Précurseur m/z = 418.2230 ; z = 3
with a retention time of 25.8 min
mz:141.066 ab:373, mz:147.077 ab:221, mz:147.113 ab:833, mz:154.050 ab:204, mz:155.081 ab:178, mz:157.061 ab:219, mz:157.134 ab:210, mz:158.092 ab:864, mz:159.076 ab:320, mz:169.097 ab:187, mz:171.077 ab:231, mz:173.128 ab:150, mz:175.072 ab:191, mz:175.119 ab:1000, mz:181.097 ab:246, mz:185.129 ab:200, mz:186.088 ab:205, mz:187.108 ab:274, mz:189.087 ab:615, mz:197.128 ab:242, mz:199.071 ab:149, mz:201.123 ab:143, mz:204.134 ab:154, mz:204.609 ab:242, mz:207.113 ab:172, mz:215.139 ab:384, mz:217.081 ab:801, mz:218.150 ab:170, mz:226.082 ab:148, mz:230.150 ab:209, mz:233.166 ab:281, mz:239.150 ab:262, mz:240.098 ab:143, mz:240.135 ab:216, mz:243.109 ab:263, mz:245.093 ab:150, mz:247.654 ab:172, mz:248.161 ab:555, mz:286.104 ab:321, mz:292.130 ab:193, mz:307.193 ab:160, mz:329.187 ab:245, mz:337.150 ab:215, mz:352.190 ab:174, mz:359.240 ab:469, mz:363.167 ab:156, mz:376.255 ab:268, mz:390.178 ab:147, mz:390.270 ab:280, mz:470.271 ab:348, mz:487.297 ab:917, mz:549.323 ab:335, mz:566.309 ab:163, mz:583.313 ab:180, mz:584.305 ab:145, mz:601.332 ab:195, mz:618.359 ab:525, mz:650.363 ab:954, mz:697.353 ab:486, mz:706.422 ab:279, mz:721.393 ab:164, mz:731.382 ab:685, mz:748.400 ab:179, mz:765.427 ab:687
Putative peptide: ASSELFNQKTK - almost certain
Monoisotopic mass: 1251.6459 Da
Mass error: +1.0 ppm
Backbone bonds with an ion: 6 of 10
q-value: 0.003
Organism: Equus caballus
Measured neutral mass: 1251.647 Da
Order taken from the database: A1-S2, S3-L5, N7-Q8
Fragment ions:
- y1, 147.11
- y2, 248.16
- y3, 376.26
- y5, 618.36
- y6, 765.43
- b2, 159.08
- y2-H2O, 230.15
- y5-NH3, 601.33
- y6-NH3, 748.40
- b2-H2O, 141.07
- FNQ internal, 390.18

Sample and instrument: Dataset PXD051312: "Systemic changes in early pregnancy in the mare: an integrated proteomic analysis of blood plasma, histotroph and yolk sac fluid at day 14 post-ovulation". Derived from Equus caballus. The study examines systemic proteome changes in early equine pregnancy by comparing blood plasma from pregnant and non-pregnant Thoroughbred mares at day 14 after ovulation. Plasma results were aligned with proteomes of uterine fluid (histotroph) and conceptus yolk sac fluid from 14-day pregnant mares. Digestion was done with trypsin. Precursor fragmentation: HCD.